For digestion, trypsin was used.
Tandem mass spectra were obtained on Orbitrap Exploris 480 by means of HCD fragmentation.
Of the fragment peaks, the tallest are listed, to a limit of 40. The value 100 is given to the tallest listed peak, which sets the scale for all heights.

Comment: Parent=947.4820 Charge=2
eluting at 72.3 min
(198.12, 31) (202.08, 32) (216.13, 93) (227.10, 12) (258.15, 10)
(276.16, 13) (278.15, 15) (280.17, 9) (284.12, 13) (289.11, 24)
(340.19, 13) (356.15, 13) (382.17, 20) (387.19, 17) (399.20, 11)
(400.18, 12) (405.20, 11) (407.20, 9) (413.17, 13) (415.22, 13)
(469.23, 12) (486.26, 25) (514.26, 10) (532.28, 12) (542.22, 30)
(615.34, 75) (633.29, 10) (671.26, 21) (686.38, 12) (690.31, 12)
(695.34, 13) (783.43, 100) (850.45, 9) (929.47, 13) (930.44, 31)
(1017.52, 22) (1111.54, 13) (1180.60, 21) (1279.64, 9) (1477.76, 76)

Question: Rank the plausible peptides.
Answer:
* SNSKPSLYAYPAPLEEK (almost certain)

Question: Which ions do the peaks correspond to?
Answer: 198.12 -> int. SK-H2O, 202.08 -> b2, 216.13 -> int. SK, 258.15 -> y2-H2O, 276.16 -> y2, 289.11 -> b3, 340.19 -> int. PLE, 387.19 -> y3-H2O, 399.20 -> b4-H2O, 400.18 -> b4-NH3, 405.20 -> y3, 469.23 -> int. PLEE, 514.26 -> b5, 532.28 -> int. PSLYA, 615.34 -> y5, 686.38 -> y6, 695.34 -> int. PSLYAY, 783.43 -> y7, 929.47 -> y8-NH3, 1017.52 -> y9, 1111.54 -> b10, 1180.60 -> y10, 1279.64 -> b12, 1477.76 -> y13

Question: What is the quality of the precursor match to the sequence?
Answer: Theory gives m/z 947.4833; the error is then -1.3 ppm.

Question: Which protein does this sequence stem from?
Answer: 26S proteasome non-ATPase regulatory subunit 1 (A0A8R2AM35), residues 809 to 825.